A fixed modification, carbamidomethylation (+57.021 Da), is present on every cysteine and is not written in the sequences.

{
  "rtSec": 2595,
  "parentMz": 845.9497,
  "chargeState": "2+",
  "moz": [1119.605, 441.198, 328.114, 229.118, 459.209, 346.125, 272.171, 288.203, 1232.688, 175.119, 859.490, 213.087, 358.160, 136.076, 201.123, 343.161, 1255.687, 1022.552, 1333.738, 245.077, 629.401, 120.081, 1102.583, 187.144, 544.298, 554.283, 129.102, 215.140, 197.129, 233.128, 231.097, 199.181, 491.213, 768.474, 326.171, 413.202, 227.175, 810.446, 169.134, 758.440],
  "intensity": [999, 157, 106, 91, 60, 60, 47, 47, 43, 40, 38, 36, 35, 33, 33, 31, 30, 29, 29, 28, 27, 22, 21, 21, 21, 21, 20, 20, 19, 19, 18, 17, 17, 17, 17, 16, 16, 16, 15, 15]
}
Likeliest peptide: IDETIPYTEVLELR
Confidence: very strong
Monoisotopic mass: 1689.8825 Da
Backbone bonds with an ion: 10 of 13
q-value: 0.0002
Protein: AAA+ ATPase domain-containing protein (LOC112294509, A0A2K1J4S3)
Observed mass: 1689.885 Da
Stretches of unproven order: I1-D2, V10-E12
Annotated peaks:
136.076	imm Y
175.119	y(1)+
187.144	internal-TI-CO
197.129	internal-TI-H2O
201.123	a(2)+
213.087	internal-ET-H2O
215.140	internal-TI
229.118	b(2)+
231.097	internal-ET
245.077	internal-DE
288.203	y(2)+
328.114	internal-DET-H2O
346.125	internal-DET
358.160	b(3)+
441.198	b(4)-H2O+
459.209	b(4)+
491.213	internal-PYTE
554.283	b(5)-H2O+
629.401	y(5)+
758.440	y(6)+
859.490	y(7)+
1022.552	y(8)+
1102.583	y(9)-NH3+
1119.605	y(9)+
1232.688	y(10)+
1333.738	y(11)+

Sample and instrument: The study examines the role of acylamino acid-releasing enzymes (AARE), proteases acting on oxidized proteins, in plant ageing in the moss Physcomitrella and in Arabidopsis. Proteomics here covers immunoprecipitations of Citrine-tagged PpAARE isoforms from Physcomitrella protonema to identify the tagged protein and its interaction partners, including other AARE isoforms. Protonema extracts; anti-GFP (GFP-Trap) immunoprecipitation of Citrine-tagged AARE; SDS-PAGE band excision or on-bead trypsin digestion, C18 StageTips; nanoLC-MS/MS on Orbitrap Q Exactive Plus; Mascot and MaxQuant label-free quantification. Conditions of this sample: organism: Physcomitrella patens. Proteolysis: trypsin.